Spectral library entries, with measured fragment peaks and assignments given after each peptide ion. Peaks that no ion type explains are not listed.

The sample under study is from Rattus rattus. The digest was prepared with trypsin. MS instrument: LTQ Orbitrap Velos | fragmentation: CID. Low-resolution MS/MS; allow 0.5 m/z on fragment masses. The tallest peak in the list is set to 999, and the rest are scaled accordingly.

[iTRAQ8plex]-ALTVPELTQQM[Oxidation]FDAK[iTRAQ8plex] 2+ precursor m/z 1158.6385
376.3	211	b1
451.4	71	y1
489.4	171	b2
522.3	331	y2
572.4	417	b3-H2O
590.4	302	b3
661.5	92	a4
671.5	540	b4-H2O
672.5	122	b4-H2O isotope
689.5	607	b4
690.5	115	b4 isotope
1028.7	107	b7
1288.7	75	y8
1401.8	67	y9
1609.8	89	y11-H2O
1627.8	999	y11
1628.8	951	y11 isotope
1662.9	92	b12-NH3
1726.9	76	y12
1795.0	224	b13
1796.0	207	b13 isotope
1828.0	101	y13
1828.9	114	y13 isotope
Reliability: very high